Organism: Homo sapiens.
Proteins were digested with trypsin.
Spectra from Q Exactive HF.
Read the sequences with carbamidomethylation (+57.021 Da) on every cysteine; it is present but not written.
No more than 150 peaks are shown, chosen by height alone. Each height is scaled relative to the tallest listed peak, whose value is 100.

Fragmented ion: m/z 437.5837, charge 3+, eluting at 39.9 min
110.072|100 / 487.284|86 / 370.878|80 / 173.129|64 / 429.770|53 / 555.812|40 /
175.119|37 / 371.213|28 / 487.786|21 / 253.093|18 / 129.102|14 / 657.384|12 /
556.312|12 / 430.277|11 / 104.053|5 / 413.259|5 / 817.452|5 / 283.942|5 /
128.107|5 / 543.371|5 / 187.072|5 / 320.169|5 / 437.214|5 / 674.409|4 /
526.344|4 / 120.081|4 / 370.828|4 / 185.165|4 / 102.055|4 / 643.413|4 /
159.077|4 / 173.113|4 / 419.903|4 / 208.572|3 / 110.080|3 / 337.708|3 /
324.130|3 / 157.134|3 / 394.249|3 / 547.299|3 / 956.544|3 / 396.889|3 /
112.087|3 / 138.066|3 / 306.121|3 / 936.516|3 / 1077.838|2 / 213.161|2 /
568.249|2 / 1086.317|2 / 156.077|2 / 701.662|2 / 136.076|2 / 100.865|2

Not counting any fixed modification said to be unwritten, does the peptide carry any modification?
No modifications to list.

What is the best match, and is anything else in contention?
SLHDAIMIVRR
Confidence in the match: 99%

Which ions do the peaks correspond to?
104.053: Imm-M, 110.072: Imm-H, 112.087: Imm-R-NH3, 159.077: internal DA-CO, 173.129: a2, 175.119: y1, 185.165: internal IV-CO, 187.072: internal DA, 213.161: internal IV, 253.093: internal HD, 320.169: b3-H2O, 324.130: internal HDA, 337.708: y5(2+), 370.878: y9(3+), 371.213: y9(3+) M+1, 394.249: y6(2+), 413.259: y3-NH3, 429.770: y7(2+), 437.214: internal LHDA, 487.284: y8(2+), 487.786: y8(2+) M+1, 526.344: y4-NH3, 543.371: y4, 547.299: y9-NH3(2+), 555.812: y9(2+), 556.312: y9(2+) M+1, 657.384: y5-NH3, 674.409: y5, 956.544: y8-NH3